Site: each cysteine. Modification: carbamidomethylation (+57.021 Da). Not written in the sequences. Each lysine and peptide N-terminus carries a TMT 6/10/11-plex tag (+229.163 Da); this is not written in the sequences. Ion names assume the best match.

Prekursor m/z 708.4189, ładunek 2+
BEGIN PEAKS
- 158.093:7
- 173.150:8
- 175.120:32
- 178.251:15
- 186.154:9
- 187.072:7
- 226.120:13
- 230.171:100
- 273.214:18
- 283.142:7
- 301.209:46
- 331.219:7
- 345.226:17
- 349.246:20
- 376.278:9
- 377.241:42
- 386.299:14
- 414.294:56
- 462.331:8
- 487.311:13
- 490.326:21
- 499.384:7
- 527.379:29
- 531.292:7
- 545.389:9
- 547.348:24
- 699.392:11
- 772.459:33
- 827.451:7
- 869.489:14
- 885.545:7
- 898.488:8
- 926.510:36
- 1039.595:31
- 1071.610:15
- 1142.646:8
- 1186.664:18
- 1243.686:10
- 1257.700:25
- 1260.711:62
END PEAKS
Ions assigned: 158.093 y1-NH3, 175.120 y1, 230.171 tag ion, 283.142 int(GPQ), 345.226 y3, 349.246 a1, 377.241 b1, 462.331 a2, 490.326 b2, 531.292 y5, 547.348 b3, 772.459 b5, 869.489 y8, 885.545 b6, 926.510 y9, 1039.595 y10, 1071.610 b8, 1142.646 b9
Suggested sequence: FLGPQIGEAVR (firm, 99%)
PTMs: only the fixed ones; Formula: C62[13C]4H107N16[15N]O17; Theoretical neutral mass: 1414.8135 Da; Mass error: +6.9 ppm; Matched intensity: 52%; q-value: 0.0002; Protein match: PAS modulated sigma54 specific transcriptional regulator, Fis family (Dhaf_2509, B8FUC3); Location: 295-305; Protein's organism: Desulfitobacterium hafniense; Neutral mass: 1414.823 Da

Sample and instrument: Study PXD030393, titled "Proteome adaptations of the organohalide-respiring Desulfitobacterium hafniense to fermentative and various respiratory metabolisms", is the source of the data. Sample origin: Desulfitobacterium hafniense DCB-2. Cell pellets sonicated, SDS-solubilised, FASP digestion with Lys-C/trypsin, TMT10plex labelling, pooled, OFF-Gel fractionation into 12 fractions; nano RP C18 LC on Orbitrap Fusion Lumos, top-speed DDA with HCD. Experimental condition: strain: DCB-2; material: cells; extract: OFF-Gel peptide fraction; fraction: 07. The proteins underwent trypsin digestion. Instrument: Orbitrap Fusion Lumos; fragmentation: HCD.